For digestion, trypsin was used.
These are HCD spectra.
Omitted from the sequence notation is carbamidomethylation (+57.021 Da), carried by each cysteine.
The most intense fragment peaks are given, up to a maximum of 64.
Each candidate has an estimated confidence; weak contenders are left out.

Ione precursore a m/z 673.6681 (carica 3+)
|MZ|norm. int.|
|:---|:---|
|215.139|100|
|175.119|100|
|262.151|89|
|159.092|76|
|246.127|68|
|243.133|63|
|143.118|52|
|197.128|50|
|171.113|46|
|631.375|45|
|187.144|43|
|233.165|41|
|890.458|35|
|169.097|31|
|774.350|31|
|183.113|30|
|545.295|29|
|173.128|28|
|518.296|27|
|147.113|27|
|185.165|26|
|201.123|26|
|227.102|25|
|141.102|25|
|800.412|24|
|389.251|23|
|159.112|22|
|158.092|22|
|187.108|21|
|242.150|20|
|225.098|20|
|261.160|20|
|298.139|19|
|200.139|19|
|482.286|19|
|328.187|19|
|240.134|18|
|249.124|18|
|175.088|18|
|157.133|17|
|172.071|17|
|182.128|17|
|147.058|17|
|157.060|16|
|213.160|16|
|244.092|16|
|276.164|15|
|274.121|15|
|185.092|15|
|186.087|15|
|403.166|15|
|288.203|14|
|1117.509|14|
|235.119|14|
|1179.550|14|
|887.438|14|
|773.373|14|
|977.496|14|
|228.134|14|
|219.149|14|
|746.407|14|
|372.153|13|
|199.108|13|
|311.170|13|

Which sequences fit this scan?
EILEANGLDSSGSDLEITR
Confidence: 99%

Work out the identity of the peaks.
mz,ion
175.119,y1+
276.164,y2+
389.251,y3+
518.296,y4+
631.375,y5+
746.407,y6+
890.458,y8+
977.496,y9+
1179.550,y11+
243.133,b2+
158.092,y1-NH3+
215.139,a2+
372.153,int(EANG)